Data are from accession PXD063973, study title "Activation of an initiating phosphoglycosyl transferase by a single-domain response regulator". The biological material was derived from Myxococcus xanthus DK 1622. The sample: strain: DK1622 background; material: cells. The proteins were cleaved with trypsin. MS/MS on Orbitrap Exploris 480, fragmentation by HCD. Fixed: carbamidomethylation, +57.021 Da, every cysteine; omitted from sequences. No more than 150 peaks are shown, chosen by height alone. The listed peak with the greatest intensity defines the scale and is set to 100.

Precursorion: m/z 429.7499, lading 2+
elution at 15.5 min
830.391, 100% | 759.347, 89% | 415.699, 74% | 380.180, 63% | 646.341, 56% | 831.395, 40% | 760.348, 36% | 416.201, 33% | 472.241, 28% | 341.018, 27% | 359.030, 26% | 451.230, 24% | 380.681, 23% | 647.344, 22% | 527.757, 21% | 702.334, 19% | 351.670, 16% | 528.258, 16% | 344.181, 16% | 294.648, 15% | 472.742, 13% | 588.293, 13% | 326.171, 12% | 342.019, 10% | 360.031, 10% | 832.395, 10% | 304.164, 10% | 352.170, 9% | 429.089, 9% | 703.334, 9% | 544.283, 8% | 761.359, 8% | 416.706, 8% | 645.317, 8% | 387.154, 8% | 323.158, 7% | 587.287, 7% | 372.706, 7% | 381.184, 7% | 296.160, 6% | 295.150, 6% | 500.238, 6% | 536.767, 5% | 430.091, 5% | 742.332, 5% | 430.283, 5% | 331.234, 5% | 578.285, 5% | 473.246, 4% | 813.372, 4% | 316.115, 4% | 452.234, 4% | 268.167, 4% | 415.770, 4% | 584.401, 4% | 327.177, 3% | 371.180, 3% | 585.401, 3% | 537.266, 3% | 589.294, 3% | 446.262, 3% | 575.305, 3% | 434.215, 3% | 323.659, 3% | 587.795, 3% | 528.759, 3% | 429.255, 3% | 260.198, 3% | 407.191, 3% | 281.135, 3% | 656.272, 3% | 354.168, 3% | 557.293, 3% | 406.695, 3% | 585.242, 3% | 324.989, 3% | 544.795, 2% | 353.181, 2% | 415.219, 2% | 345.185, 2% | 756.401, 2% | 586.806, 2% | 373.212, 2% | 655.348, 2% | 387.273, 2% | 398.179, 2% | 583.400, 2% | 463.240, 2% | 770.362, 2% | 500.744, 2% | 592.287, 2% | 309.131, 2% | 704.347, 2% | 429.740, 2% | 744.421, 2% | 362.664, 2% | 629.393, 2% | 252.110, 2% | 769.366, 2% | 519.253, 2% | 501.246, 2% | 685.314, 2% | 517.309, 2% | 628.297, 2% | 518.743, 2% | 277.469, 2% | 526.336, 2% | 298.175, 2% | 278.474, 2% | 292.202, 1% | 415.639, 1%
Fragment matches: y2 at 260.198; y3 at 331.234; y4 at 446.262; y5 at 575.305; y6 at 646.341; y5-H2O at 557.293; y6 M+1 at 647.344
Likeliest peptide: VLAEDAIK
Est. probability: 85%
Other contenders: n/a
Chemical formula: C38H67N9O13; Explained intensity: 8%; Bond coverage: 5 of 7; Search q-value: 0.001; Protein match: Iron-sulfur cluster assembly scaffold protein IscU (iscU, Q1D2G5); Protein positions: 108-115; Peptide ends: one end was not made by the enzyme; Order not fixed by the main ion series: V1-L2, I7-K8